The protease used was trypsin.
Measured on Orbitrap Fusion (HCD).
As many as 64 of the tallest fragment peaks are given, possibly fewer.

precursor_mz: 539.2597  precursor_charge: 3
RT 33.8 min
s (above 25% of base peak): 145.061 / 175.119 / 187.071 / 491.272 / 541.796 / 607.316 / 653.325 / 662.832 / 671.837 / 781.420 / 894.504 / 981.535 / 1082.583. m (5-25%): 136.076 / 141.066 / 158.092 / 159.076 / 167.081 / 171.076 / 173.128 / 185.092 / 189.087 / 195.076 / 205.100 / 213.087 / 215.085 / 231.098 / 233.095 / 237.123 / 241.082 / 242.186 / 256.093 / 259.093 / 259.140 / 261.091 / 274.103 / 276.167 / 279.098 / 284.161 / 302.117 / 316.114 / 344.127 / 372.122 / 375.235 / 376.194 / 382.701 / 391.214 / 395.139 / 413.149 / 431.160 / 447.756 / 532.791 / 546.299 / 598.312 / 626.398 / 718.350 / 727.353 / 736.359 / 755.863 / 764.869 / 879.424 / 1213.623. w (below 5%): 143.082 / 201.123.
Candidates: {"SGEEMTSLKDYVTR": "confident"}
Calculated mass: 1614.7559 Da
Error: +0.8 ppm
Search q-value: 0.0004
Ion assignments:
136.076,imm. Y
145.061,b2
158.092,y1-NH3
159.076,internal GE-CO
171.076,internal TS-H2O
173.128,internal SL-CO
175.119,y1
187.071,internal GE
189.087,internal TS
201.123,internal SL
205.100,internal MT-CO
215.085,internal MT-H2O
231.098,internal EE-CO
233.095,internal MT
241.082,internal EE-H2O
242.186,internal LK
256.093,b3-H2O
259.093,internal EE
259.140,y2-NH3
261.091,internal EM
274.103,b3
276.167,y2
279.098,internal DY
316.114,internal GEE
375.235,y3
382.701,y6-NH3²⁺
391.214,y6²⁺
447.756,y7²⁺
491.272,y8²⁺
532.791,y9-H2O²⁺
541.796,y9²⁺
598.312,y10-H2O²⁺
607.316,y10²⁺
653.325,y5
662.832,y11-H2O²⁺
671.837,y11²⁺
727.353,y12-H2O²⁺
736.359,y12²⁺
755.863,y13-H2O²⁺
764.869,y13²⁺
781.420,y6
894.504,y7
981.535,y8
1082.583,y9
1213.623,y10